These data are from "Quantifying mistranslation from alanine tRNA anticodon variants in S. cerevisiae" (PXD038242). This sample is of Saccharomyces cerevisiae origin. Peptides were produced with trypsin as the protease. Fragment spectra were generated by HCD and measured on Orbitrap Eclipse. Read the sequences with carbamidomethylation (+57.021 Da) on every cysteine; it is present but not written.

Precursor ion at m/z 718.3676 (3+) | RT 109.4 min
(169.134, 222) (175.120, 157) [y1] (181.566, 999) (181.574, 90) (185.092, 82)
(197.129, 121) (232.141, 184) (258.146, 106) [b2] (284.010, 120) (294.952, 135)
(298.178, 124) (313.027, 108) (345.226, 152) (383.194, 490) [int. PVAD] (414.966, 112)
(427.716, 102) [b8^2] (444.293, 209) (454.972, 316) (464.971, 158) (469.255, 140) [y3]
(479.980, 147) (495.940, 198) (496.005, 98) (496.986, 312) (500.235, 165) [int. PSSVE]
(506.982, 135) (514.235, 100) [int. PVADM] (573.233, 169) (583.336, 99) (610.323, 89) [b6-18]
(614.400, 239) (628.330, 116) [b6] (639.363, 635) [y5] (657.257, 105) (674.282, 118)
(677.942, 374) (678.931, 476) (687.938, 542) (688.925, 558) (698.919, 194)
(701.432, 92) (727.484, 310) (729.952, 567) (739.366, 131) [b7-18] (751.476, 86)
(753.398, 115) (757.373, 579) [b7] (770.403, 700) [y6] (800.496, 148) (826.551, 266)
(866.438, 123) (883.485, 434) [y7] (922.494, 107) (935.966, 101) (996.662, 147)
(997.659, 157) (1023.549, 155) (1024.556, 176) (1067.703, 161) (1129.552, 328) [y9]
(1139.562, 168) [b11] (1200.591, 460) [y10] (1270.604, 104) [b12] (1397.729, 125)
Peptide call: K(+42.01)SPSSVEPVADMLMGLFFR
Chance of being right: 95%
Could also be: nothing close
PTMs: acetylation on K1
Mass error: +5.2 ppm
Backbone bonds with an ion: 12 of 18
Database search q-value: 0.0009
From protein: Importin subunit beta-1 (KAP95, Q06142)
Position in protein: 586-604
Stretches of unproven order: K1-S2, P3-V6, G15-L16